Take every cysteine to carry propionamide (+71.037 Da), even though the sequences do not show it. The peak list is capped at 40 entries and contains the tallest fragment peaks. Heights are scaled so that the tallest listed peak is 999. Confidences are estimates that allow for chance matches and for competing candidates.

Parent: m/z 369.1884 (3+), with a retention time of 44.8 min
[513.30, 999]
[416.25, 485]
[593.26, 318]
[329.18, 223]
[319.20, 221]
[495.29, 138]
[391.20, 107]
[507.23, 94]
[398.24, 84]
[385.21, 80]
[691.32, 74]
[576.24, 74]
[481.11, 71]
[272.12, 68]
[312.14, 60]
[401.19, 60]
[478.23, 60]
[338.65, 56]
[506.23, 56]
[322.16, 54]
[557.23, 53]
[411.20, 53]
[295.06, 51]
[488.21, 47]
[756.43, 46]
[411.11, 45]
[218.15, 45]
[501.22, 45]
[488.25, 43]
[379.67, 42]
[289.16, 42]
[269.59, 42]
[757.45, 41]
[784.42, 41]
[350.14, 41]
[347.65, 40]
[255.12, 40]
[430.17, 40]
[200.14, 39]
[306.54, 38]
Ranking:
- SDFKDPPTAK [99%]
Mods: none; Molecular formula: C49H76N12O17; Calculated mass: 1104.5451 Da; Mass error: -1.6 ppm; Share of listed intensity explained: 63%; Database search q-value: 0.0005; Cleavage: one end was not made by the enzyme; Order not fixed by the main ion series: S1-F3, A9-K10
Labelled peaks: 218.15 -> y2 +AK, 319.20 -> y3 +T, 416.25 -> y4 +P, 513.30 -> y5 +P, 756.43 -> y7 +KD, 350.14 -> b3 +SDF, 478.23 -> b4 +K, 593.26 -> b5 +D, 200.14 -> y2-H2O, 398.24 -> y4-H2O, 495.29 -> y5-H2O, 391.20 -> internal-DFK, 488.25 -> internal-FKDP, 506.23 -> internal-DFKD

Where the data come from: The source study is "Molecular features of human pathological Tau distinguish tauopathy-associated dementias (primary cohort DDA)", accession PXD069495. This sample is of Homo sapiens origin. Conditions of this sample: material: cerebral cortex; clinical group: chronic traumatic encephalopathy; extract: sarkosyl-insoluble fraction. Enzymatic digestion was performed using trypsin. Acquisition instrument: timsTOF Pro.